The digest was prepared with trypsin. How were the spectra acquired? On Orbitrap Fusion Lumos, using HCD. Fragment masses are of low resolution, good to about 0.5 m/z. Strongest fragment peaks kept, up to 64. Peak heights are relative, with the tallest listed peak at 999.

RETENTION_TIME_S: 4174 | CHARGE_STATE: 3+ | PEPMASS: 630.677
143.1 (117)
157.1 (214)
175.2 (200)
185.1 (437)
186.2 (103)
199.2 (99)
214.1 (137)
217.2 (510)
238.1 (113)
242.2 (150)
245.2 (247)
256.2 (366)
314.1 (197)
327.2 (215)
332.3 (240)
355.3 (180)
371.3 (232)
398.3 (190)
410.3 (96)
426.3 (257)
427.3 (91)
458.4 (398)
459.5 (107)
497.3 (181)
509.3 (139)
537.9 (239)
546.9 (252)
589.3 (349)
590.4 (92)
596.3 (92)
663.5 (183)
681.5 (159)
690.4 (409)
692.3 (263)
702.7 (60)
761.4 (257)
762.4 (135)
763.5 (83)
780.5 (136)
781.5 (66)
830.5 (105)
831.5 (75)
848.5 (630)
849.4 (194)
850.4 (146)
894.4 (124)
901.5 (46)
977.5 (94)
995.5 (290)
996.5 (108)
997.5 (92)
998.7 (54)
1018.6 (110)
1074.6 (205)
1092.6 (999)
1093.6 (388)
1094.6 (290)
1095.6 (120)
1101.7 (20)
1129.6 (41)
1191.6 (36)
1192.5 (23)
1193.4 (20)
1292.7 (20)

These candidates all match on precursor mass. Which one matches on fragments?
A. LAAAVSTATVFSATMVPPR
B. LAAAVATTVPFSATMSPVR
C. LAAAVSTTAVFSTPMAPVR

Best fit: B

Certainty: 0.99
Marked peaks: 157.1 a2+ or y1-H2O+, 175.2 y1+, 185.1 b2+, 238.1 b3-H2O+, 256.2 b3+, 327.2 b4+, 371.3 y3+, 398.3 a5+, 426.3 b5+, 427.3 b5+ isotope, 458.4 y4+, 459.5 y4+ isotope, 497.3 b6+, 537.9 y10-H2O++, 546.9 y10++, 589.3 y5+, 590.4 y5+ isotope, 596.3 y11++, 681.5 b8-H2O+, 690.4 y6+, 761.4 y7+, 762.4 y7+ isotope, 780.5 b9-H2O+, 781.5 b9-H2O+ isotope, 830.5 y8-H2O+, 848.5 y8+, 849.4 y8+ isotope, 977.5 y9-H2O+, 995.5 y9+, 996.5 y9+ isotope, 1074.6 y10-H2O+, 1092.6 y10+, 1093.6 y10+ isotope, 1129.6 b12+, 1191.6 y11+, 1192.5 y11+ isotope, 1292.7 y12+